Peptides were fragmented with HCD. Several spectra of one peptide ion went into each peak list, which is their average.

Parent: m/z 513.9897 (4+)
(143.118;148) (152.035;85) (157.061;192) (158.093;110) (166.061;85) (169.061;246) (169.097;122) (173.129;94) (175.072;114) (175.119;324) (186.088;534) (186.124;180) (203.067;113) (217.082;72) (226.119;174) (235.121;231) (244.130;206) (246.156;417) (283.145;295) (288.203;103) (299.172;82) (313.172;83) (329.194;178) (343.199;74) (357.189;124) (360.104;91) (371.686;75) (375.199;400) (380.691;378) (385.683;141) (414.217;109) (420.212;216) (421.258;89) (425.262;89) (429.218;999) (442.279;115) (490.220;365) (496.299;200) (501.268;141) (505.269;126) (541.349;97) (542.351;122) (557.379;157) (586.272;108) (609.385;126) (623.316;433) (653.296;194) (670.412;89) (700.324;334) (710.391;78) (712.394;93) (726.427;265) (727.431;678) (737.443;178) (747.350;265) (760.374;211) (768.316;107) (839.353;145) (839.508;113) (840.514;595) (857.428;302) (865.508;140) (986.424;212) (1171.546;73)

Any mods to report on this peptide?
Yes: carboxymethylation on K8.

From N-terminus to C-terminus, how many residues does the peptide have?
16 amino acid residues.

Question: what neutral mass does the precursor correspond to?
The m/z less the proton mass (1.00728), all multiplied by 4, is 2051.930 Da.

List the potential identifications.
{"YFDKVPMK[Carboxymethyl]FADYDEAR": "99%"}

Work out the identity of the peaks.
  175.119 y1
  246.156 y2
  375.199 y3
  490.220 y4
  653.296 y5
  768.316 y6
  839.353 y7
  986.424 y8
  429.218 b10(3+)
  158.093 y1-17
  357.189 y3-18
  283.145 a2
  343.199 int(DKV)

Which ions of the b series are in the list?
b10.

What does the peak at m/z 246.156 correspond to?
m/z 246.156 is assigned as y2, that is, the last 2 residues (AR), charge 1+.